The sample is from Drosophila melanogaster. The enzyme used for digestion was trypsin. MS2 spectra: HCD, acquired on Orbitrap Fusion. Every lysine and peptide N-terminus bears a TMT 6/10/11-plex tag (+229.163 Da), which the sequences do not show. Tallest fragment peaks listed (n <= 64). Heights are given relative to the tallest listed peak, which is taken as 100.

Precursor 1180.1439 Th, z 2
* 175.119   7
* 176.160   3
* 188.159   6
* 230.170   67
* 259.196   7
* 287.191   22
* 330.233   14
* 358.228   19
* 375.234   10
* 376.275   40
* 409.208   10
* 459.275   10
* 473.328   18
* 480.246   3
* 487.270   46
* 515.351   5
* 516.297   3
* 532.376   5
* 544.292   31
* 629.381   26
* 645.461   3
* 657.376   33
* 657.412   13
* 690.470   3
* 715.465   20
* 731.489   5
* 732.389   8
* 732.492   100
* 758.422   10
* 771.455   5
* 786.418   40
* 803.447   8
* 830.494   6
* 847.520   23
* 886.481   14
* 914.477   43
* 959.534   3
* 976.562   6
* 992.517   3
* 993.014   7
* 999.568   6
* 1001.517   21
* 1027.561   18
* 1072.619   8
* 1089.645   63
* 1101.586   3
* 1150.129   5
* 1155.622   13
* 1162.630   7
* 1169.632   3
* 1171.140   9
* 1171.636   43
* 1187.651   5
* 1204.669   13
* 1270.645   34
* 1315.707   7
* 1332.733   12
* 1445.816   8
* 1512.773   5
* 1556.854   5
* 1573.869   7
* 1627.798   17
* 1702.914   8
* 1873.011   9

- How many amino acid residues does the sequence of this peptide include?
  17 residues long.

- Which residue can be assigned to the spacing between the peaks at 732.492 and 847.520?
  The spacing comes out at 115.028. That corresponds to aspartate (D), residue mass 115.027.

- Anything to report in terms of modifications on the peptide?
  No, nothing to report.

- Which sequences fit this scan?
  1. GAEGLEQIQDLEDSLRK	near certain, 99%

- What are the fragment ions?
  y1+: 376.275
y2+: 532.376
y3+: 645.461
y4+: 732.492
y5+: 847.520
y6+: 976.562
y7+: 1089.645
y8+: 1204.669
y9+: 1332.733
y10+: 1445.816
y11+: 1573.869
y12+: 1702.914
y14+: 1873.011
b1+: 287.191
b2+: 358.228
b3+: 487.270
b4+: 544.292
b5+: 657.376
b6+: 786.418
b7+: 914.477
b8+: 1027.561
b9+: 1155.622
b10+: 1270.645
b12+: 1512.773
b13+: 1627.798
b16++: 992.517
y2-NH3+: 515.351
y4-NH3+: 715.465
y5-NH3+: 830.494
y6-NH3+: 959.534
y7-NH3+: 1072.619
y8-NH3+: 1187.651
y9-NH3+: 1315.707
y11-NH3+: 1556.854
y15-NH3++: 993.014
a1+: 259.196
a2+: 330.233
a3+: 459.275
a4+: 516.297
a5+: 629.381
a6+: 758.422
a7+: 886.481
a8+: 999.568
precursor-H2O++: 1171.140
precursor-NH3++: 1171.636
whole tag: 230.170

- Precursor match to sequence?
  Theory gives m/z 1180.1471; the error is then -2.7 ppm.